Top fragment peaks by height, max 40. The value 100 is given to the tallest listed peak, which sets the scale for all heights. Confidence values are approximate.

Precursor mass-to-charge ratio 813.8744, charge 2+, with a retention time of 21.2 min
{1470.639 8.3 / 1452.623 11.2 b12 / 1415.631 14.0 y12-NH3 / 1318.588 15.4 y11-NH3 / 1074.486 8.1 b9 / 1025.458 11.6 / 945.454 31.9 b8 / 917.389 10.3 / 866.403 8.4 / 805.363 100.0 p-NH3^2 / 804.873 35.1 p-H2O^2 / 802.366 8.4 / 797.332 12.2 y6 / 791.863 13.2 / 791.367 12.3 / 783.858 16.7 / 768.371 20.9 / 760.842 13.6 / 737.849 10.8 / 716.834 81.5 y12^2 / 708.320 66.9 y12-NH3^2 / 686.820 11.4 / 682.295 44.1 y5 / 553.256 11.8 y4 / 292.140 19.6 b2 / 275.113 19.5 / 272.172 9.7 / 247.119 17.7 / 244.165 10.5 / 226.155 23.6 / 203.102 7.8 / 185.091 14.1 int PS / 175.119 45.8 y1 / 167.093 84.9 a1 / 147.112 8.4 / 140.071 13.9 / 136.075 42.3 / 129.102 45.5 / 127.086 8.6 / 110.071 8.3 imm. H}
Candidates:
- H(+57.02)PPSPTRDEC(+57.02)FAR 0.80
- (+57.02)-HPPSPTRDEC(+57.02)FAR 0.10
These differ only in where the modification sits.
Protein: Extracellular matrix protein 1 (ECM1, Q16610)
Residues: 386-398
Taxon: Homo sapiens
Neutral mass: 1625.734 Da

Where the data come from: The sample analysed here came from Homo sapiens. Experimental condition: strain: LN308 glioblastoma cell line; material: conditioned medium (secretome); medium: serum-free DMEM; extract: ethanol-precipitated proteins, tryptic digest. The protease here was trypsin. Run on Q Exactive, fragmented with HCD.